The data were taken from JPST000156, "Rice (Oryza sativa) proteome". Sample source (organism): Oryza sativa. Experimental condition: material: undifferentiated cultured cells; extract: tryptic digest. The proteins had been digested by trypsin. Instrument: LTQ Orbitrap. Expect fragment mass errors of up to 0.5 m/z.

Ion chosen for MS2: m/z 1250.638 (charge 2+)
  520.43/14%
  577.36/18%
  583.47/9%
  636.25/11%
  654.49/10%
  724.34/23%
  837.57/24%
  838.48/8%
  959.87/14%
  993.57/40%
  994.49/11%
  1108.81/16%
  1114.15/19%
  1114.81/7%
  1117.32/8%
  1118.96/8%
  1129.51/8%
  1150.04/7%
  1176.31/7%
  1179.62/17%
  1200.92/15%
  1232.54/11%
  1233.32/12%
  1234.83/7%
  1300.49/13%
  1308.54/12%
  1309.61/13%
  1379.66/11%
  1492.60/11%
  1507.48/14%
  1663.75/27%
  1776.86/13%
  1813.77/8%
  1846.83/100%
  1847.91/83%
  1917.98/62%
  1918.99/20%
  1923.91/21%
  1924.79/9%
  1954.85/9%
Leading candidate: SDAPVIAPQELAEADGVLFGFPTR
Confidence in the match: 99%
Calculated mass: 2499.2646 Da; Intensity explained: 75%; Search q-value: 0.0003; Species: Oryza sativa; Stretches of unproven order: S1-D2, P4-I6, P8-L11, A14-D15, G16-V17, F21-R24
Peaks accounted for: 520.43: y4, 577.36: y5, 583.47: b6, 636.25: b7-H2O, 724.34: y6, 837.57: y7, 838.48: y7 M+1, 993.57: y9, 994.49: y9 M+1, 1114.15: y21 2+, 1150.04: y22 2+, 1179.62: y11, 1308.54: y12, 1379.66: y13, 1663.75: b17, 1776.86: b18, 1846.83: y17, 1847.91: y17 M+1, 1917.98: y18, 1918.99: y18 M+1, 1923.91: b19, 1924.79: b19 M+1